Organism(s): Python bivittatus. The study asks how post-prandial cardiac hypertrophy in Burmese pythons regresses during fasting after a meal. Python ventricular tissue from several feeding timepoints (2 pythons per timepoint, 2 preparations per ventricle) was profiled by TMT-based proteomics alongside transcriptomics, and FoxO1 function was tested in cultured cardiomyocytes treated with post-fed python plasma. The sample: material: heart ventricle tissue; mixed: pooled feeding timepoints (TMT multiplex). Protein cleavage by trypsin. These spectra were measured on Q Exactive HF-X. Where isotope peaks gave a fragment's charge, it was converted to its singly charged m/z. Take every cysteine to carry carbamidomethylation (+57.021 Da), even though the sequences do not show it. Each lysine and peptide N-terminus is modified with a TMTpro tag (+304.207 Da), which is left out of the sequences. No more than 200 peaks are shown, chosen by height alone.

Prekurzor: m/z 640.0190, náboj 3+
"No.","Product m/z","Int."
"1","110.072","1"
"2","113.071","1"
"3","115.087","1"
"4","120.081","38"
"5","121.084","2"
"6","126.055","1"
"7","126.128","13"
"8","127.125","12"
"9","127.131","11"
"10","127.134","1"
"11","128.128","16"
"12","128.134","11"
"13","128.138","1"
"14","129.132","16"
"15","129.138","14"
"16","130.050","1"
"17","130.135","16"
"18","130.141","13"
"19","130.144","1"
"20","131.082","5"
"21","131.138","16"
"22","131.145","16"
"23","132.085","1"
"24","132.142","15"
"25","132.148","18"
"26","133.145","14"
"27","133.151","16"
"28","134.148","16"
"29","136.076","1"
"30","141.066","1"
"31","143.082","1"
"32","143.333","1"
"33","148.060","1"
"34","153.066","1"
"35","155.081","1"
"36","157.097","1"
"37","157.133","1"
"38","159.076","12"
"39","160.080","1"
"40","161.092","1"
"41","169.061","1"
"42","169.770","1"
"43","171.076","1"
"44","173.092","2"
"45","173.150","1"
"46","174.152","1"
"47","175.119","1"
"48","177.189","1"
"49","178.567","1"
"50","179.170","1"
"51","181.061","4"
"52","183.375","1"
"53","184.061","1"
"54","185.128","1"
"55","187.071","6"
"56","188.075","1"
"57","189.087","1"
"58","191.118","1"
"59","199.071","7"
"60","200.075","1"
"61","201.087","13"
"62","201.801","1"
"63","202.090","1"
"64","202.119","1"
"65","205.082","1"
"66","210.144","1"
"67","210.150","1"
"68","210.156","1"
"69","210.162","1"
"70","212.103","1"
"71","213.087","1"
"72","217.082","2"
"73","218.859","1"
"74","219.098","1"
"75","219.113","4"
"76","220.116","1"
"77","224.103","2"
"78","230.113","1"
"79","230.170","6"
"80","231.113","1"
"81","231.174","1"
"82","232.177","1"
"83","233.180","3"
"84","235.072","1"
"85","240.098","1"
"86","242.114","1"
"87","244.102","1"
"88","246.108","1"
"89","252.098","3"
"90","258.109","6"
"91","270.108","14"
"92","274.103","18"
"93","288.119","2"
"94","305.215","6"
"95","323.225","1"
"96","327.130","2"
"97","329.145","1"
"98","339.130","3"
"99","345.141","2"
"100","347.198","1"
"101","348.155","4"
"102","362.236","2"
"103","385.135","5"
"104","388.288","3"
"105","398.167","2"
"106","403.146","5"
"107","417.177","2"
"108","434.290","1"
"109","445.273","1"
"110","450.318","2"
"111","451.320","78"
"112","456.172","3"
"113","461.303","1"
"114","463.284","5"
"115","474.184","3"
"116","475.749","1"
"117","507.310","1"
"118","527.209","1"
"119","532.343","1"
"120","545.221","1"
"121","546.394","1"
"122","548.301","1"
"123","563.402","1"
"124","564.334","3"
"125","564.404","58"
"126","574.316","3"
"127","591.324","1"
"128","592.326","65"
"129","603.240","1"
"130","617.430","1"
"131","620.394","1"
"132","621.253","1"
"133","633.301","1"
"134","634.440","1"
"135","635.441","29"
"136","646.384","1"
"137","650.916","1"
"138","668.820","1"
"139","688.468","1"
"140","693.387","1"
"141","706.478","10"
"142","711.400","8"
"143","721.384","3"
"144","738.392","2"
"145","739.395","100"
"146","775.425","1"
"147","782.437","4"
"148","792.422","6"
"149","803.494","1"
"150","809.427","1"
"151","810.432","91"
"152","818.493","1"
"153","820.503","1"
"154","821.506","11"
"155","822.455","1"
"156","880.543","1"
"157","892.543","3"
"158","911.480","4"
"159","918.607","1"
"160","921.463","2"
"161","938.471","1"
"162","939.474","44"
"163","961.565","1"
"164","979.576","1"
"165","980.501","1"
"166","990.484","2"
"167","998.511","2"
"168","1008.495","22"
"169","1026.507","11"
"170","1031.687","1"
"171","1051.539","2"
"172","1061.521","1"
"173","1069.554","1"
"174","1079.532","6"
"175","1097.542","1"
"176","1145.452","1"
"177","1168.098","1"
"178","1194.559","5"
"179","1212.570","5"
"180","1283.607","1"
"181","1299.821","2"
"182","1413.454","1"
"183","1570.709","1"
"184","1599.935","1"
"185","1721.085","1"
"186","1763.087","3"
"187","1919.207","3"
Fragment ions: 739.395: b4, 810.432: b5, 451.320: y1, 592.326: b3, 564.404: y2, 939.474: b6, 120.081: immonium F, 635.441: y3, 1008.495: b7-H2O, 274.103: int(SAD), 132.148: tag reporter, 131.138: tag reporter, 129.132: tag reporter, 133.151: tag reporter, 130.135: tag reporter, 128.128: tag reporter, 131.145: tag reporter, 134.148: tag reporter, 132.142: tag reporter, 133.145: tag reporter, 129.138: tag reporter, 270.108: int(AES-H2O), 126.128: tag reporter, 201.087: int(AE), 130.141: tag reporter, 159.076: int(SA), 127.125: tag reporter, 821.506: y5, 128.134: tag reporter, 127.131: tag reporter, 1026.507: b7, 706.478: y4, 711.400: a4, 199.071: int(ES-H2O), 187.071: int(AD), 1079.532: b8-H2O, 258.109: int(ADA), 792.422: b5-H2O, 305.215: tag ion, 1212.570: b9, 403.146: int(ESAD), 131.082: int(SA-CO), 463.284: b2, 1194.559: b9-H2O, 782.437: a5, 348.155: int(EFA), 911.480: a6, 219.113: int(FA), 721.384: b4-H2O, 574.316: b3-H2O, 564.334: a3, 892.543: y6, 217.082: int(ES), 288.119: int(AES), 921.463: b6-H2O, 121.084: immonium F isotope, 345.141: int(SADA), 362.236: b1, 173.092: int(AE-CO), 998.511: a7, 141.066: int(SA-H2O), 157.133: int(AL-CO), 191.118: int(FA-CO), 434.290: y1-NH3, 445.273: b2-H2O, 979.576: y7, 189.087: int(ES-CO), 115.087: int(AA-CO), 1097.542: b8, 143.082: int(AA), 185.128: int(AL), 329.145: int(ADAA), 202.090: int(AE) isotope, 803.494: y5-H2O, 546.394: y2-H2O, 617.430: y3-H2O, 1283.607: b10, 961.565: y7-H2O, 128.138: tag reporter, 220.116: int(FA) isotope, 188.075: int(AD) isotope, 688.468: y4-H2O, 1069.554: a8, 160.080: int(SA) isotope, 132.085: int(SA-CO) isotope, 200.075: int(ES-H2O) isotope, 130.144: tag reporter, 127.134: tag reporter
Matches:
1. GTEFAESADAALK (confidence 0.99)
Molecular formula: C72[13C]14H138N16[15N]4O28
Monoisotopic mass: 1917.0341 Da
Explained intensity: 91%
Bond coverage: 12 of 12
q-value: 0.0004
Species: Python bivittatus
Measured neutral mass: 1917.035 Da